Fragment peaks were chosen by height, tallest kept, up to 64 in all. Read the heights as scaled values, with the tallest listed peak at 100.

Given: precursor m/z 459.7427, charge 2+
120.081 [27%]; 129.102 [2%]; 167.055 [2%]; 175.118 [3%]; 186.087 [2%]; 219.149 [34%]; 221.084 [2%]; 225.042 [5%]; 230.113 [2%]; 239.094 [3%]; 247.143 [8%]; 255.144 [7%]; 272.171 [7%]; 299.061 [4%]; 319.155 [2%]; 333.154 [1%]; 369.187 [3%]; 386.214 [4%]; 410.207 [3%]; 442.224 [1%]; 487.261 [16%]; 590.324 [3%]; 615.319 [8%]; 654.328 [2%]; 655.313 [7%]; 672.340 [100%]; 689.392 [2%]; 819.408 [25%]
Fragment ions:
- 175.118: y1 +R
- 272.171: y2 +P
- 386.214: y3 +N
- 487.261: y4 +T
- 615.319: y5 +Q
- 672.340: y6 +G
- 819.408: y7 +F
- 410.207: y7++
- 247.143: b2 +VF
- 255.144: y2-NH3
- 369.187: y3-NH3
- 654.328: y6-H2O
- 655.313: y6-NH3
- 219.149: a2
- 186.087: int(GQ)
- 230.113: int(QT)
- 333.154: int(FGQ)
- 120.081: immonium F
ID: VFGQTNPR
Posterior probability: 99%
Elemental formula: C40H63N13O12; Calculated mass: 917.4719 Da; Matched intensity: 90%; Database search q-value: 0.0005; Residues whose order the peaks leave open: none

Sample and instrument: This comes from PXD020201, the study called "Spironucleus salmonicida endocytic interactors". The sample originates from Spironucleus salmonicida. Sample details: extract: native anti-HA co-immunoprecipitation eluate. Protease: trypsin. Spectra from Orbitrap Fusion Lumos.